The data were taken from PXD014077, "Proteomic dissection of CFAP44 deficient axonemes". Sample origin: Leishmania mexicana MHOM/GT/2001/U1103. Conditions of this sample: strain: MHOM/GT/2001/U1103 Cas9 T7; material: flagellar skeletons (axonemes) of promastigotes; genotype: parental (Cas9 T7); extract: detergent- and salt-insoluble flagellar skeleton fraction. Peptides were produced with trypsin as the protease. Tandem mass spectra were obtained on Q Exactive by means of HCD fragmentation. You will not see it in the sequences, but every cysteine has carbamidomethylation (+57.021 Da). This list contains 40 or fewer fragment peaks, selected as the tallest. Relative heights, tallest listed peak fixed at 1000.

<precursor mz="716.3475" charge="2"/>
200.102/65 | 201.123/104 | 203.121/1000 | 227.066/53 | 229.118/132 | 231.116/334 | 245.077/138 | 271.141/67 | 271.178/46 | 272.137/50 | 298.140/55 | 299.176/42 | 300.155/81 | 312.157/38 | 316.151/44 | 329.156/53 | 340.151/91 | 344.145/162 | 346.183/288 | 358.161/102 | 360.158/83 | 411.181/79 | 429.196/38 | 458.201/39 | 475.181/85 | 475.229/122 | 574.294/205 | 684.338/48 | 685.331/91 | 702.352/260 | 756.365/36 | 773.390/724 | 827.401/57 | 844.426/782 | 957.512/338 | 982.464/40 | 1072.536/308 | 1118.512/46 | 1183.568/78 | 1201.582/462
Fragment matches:
internal AQ: 200.102
internal VE-CO: 201.123
a2: 203.121
internal ED-H2O: 227.066
internal VE: 229.118
b2: 231.116
internal ED: 245.077
internal AAQ: 271.141
y2-NH3: 272.137
internal DLA: 300.155
y3-NH3: 329.156
internal EDL-H2O: 340.151
internal VED: 344.145
y3: 346.183
internal EDL: 358.161
b3: 360.158
internal EDLA: 429.196
y4-NH3: 458.201
b4: 475.181
y4: 475.229
y5: 574.294
y6-H2O: 684.338
y6-NH3: 685.331
y6: 702.352
y7-NH3: 756.365
y7: 773.390
y8-NH3: 827.401
y8: 844.426
y9: 957.512
y10: 1072.536
y11-H2O: 1183.568
y11: 1201.582
Interpretation: MVEDLAAQVEGNR
Posterior probability: 0.99
Also possible: nothing close
Modified residues: none
Chemical formula: C58H98N18O22S
Monoisotopic mass: 1430.6824 Da
Precursor mass error: -1.3 ppm
Backbone bonds with an ion: 9 of 12
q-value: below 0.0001
Protein: Cilia- and flagella-associated protein 53 (LMXM_23_1450, E9AWH7)
Residues: 204-216
Species: Leishmania mexicana